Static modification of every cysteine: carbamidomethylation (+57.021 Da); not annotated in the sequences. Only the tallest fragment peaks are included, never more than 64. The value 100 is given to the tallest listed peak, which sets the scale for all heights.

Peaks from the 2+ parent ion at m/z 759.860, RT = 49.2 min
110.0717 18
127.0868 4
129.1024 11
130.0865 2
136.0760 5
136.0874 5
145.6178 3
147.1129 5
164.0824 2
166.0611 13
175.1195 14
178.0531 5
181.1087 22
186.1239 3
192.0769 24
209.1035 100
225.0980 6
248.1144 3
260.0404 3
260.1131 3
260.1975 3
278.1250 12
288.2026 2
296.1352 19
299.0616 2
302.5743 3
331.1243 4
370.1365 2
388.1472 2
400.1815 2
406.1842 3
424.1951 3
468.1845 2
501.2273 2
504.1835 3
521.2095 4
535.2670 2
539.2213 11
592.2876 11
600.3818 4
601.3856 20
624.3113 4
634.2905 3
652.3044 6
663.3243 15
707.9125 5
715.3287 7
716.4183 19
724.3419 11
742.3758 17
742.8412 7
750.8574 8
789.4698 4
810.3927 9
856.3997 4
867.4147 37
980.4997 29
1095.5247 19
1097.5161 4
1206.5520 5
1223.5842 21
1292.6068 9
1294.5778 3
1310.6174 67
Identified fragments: [(110.07, "immonium H"), (175.12, "y1"), (181.11, "a2"), (209.10, "b2"), (225.10, "internal-HS"), (278.13, "b3-H2O"), (288.20, "y2"), (296.14, "b3"), (331.12, "internal-SQD"), (406.18, "b4-H2O"), (424.20, "b4"), (468.18, "internal-HSQD"), (521.21, "b5-H2O"), (535.27, "y4"), (539.22, "b5"), (592.29, "y5"), (624.31, "a6"), (634.29, "b6-H2O"), (652.30, "b6"), (663.32, "y6"), (724.34, "y13^2"), (750.86, "precursor-H2O^2"), (810.39, "y7"), (856.40, "b8"), (867.41, "y8"), (980.50, "y9"), (1095.52, "y10"), (1206.55, "y11-NH3"), (1223.58, "y11"), (1292.61, "y12-H2O"), (1310.62, "y12")]
Rank 1: AHSQDLGFAGSCIR (99%)
Modifications: only the fixed ones; Chemical formula: C63H99N21O21S; Theoretical neutral mass: 1517.7045 Da; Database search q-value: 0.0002; Protein's organism: Tenebrio molitor; Precursor neutral mass: 1517.705 Da

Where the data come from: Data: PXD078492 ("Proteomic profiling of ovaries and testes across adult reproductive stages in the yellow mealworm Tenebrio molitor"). Source species: Tenebrio molitor. Conditions of this sample: material: ovary; time: 1 days post-eclosion. The digest was prepared with trypsin. The fragmentation method was HCD, and the measurements were made on Q Exactive HF.